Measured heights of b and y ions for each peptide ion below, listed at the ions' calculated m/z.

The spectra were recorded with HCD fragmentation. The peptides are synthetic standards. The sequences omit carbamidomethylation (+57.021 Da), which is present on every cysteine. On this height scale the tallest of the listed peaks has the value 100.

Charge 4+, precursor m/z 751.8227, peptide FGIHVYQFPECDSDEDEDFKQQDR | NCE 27
175.119 ... 11 y1
290.146 ... 3 y2
337.683 ... 2 y5 2+
411.217 ... 9 y6 2+
418.204 ... 6 y3
423.219 ... 16 b7 2+
455.240 ... 5 b4
468.730 ... 2 y7 2+
496.753 ... 6 b8 2+
533.252 ... 5 y8 2+
545.279 ... 4 b9 2+
546.263 ... 14 y4
554.309 ... 16 b5
590.765 ... 3 y9 2+
596.232 ... 6 y14 3+
609.801 ... 2 b10 2+
655.286 ... 7 y10 2+
671.597 ... 100 y16 3+
674.358 ... 7 y5
712.800 ... 7 y11 2+
717.372 ... 11 b6
720.620 ... 10 y17 3+
756.316 ... 23 y12 2+
813.829 ... 26 y13 2+
821.426 ... 9 y6
845.430 ... 52 b7
893.845 ... 53 y14 2+
936.453 ... 6 y7
958.366 ... 28 y15 2+
992.499 ... 59 b8
1006.892 ... 82 y16 2+
1065.496 ... 5 y8
1080.427 ... 5 y17 2+
1180.523 ... 4 y9
1218.594 ... 4 b10
1309.566 ... 4 y10
1424.592 ... 1 y11
1511.625 ... 2 y12
1626.651 ... 1 y13

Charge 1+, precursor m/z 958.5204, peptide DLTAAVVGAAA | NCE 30
229.118 ... 4 b2
330.166 ... 12 b3
401.203 ... 21 b4
472.240 ... 100 b5
487.287 ... 6 y6
571.309 ... 65 b6
670.377 ... 12 b7
727.398 ... 9 b8
798.436 ... 8 b9

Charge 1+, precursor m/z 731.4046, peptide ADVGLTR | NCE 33
175.119 ... 13 y1
276.167 ... 2 y2
286.140 ... 2 b3
343.161 ... 10 b4
389.251 ... 1 y3
446.272 ... 2 y4
456.245 ... 5 b5
545.341 ... 100 y5
557.293 ... 2 b6